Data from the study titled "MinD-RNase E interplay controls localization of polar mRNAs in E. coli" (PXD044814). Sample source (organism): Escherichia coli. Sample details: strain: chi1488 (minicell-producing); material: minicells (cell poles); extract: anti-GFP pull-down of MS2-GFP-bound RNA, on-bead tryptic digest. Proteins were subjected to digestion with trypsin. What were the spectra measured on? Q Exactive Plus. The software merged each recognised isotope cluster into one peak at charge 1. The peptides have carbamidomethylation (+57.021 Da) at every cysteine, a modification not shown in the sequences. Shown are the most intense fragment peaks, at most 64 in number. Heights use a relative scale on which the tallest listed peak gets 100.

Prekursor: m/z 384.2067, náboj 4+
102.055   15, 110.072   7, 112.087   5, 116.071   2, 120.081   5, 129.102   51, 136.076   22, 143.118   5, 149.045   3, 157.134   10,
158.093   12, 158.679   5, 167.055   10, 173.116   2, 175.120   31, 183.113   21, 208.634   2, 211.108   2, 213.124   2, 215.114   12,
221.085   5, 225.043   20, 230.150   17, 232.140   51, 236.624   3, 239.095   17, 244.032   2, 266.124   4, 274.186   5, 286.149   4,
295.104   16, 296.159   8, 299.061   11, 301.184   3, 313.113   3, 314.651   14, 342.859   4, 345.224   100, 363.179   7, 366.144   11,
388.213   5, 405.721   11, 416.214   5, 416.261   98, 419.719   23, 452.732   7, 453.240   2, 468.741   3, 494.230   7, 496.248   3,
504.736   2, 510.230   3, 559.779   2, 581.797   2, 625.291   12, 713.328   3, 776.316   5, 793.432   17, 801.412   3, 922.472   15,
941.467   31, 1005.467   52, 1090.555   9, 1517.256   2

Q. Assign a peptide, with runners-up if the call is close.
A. TKADQEKM[+15.9949]GLALGR
Conf.: confident
Close rivals: none

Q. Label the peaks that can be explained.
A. immonium E = 102.055 | immonium R-NH3 = 112.087 | y1-NH3 = 158.093 | y3²⁺ = 173.116 | y1 = 175.120 | y4²⁺ = 208.634 | b2-NH3 = 213.124 | y2-NH3 = 215.114 | b2 = 230.150 | y2 = 232.140 | b3 = 301.184 | y3 = 345.224 | b4 = 416.214 | y4 = 416.261 | b9-H2O²⁺ = 494.230 | b10²⁺ = 559.779 | b7 = 801.412 | b9-CH4SO = 941.467 | b9 = 1005.467